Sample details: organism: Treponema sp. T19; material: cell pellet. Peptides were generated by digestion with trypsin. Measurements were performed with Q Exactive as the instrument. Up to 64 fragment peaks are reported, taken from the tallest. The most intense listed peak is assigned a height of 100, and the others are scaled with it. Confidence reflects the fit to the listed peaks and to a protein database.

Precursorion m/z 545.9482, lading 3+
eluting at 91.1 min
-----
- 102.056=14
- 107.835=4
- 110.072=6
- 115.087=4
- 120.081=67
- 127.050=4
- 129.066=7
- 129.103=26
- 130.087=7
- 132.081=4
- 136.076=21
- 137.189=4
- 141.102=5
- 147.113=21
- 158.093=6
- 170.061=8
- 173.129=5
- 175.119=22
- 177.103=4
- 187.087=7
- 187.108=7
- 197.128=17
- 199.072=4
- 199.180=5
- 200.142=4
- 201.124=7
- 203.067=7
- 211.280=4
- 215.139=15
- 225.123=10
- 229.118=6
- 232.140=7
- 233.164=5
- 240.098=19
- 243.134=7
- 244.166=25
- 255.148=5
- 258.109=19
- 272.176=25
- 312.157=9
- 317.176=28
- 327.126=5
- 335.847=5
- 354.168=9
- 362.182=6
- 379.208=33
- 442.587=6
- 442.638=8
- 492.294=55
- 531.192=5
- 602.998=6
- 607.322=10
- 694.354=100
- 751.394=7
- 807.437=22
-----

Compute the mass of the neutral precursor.
First m/z − 1.00728, then × 3: 1634.823 Da.

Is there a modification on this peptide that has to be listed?
No, none to report.

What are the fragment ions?
y1 175.119
y2 232.140
y3 379.208
y4 492.294
y5 607.322
y6 694.354
y7 807.437
b2 243.134
y1-NH3 158.093
y3-NH3 362.182
b2-H2O 225.123
b3-H2O 354.168
a1 102.056
a2 215.139
SI-CO internal 173.129
SI internal 201.124
SD internal 203.067
DL internal 229.118
EQ-H2O internal 240.098
EQ internal 258.109
imm(F) 120.081

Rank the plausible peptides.
ELEQESIISDLFGR [0.99]

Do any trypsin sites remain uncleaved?
No missed cleavages.

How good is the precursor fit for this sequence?
From the calculated m/z, 545.9457, an error of +4.6 ppm follows.

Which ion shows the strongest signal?
m/z 694.354, ion y6, the last 6 residues (SDLFGR), charge 1+.